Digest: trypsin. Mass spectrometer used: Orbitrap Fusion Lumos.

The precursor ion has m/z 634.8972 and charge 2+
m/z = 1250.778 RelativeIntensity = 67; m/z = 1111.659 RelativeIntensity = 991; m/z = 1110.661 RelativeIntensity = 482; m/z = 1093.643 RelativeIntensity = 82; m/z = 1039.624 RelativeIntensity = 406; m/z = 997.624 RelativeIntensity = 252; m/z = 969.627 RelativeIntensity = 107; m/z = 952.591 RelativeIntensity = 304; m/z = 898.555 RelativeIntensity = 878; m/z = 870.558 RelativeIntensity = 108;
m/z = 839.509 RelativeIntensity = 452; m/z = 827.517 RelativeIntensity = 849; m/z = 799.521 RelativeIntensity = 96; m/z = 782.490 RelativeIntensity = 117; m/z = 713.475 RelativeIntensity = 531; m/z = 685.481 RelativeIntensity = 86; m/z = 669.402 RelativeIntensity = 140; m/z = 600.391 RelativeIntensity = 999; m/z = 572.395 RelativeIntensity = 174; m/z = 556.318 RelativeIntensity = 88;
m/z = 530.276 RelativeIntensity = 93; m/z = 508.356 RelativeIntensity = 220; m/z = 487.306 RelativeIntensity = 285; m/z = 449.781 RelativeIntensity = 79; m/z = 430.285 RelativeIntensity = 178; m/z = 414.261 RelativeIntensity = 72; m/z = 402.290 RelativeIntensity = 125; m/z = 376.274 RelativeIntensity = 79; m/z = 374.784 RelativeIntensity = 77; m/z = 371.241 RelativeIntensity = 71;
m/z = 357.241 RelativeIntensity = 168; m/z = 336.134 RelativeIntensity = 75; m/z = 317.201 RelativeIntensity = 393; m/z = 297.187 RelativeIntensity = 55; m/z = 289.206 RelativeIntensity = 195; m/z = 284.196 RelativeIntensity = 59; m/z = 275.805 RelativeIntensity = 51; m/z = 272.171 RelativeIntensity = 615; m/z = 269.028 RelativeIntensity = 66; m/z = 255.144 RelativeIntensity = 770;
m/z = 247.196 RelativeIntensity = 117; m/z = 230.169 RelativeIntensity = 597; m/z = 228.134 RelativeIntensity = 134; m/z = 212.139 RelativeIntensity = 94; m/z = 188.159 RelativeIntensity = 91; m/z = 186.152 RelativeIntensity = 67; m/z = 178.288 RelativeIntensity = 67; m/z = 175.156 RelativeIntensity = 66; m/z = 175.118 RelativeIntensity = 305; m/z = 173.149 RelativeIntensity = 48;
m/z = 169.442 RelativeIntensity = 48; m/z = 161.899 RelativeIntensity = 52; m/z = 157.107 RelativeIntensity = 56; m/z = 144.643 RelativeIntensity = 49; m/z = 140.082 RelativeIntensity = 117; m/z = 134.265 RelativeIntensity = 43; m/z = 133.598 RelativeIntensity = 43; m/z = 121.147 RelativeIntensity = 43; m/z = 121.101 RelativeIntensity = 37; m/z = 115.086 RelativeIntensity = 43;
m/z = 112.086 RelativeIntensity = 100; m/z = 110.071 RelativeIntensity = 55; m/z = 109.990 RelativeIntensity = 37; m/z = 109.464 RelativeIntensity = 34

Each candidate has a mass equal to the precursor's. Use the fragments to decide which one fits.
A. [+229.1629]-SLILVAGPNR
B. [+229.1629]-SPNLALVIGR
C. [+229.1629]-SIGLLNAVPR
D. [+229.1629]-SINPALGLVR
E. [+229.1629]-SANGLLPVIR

Which one? C, [+229.1629]-SIGLLNAVPR. The number of matched b and y ions is 5 for A, 4 for B, 16 for C, 5 for D and 3 for E.

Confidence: confident
Matched peaks: 175.118 = y1 | 272.171 = y2 | 371.241 = y3 | 556.318 = y5 | 669.402 = y6 | 782.490 = y7 | 839.509 = y8 | 952.591 = y9 | 317.201 = b1 | 430.285 = b2 | 487.306 = b3 | 600.391 = b4 | 713.475 = b5 | 827.517 = b6 | 898.555 = b7 | 997.624 = b8 | 157.107 = y1-H2O | 255.144 = y2-NH3 | 289.206 = a1 | 402.290 = a2 | 572.395 = a4 | 685.481 = a5 | 799.521 = a6 | 870.558 = a7 | 969.627 = a8 | 228.134 = int(LN) | 284.196 = int(IGL) | 112.086 = immonium R-NH3 | 230.169 = cleaved tag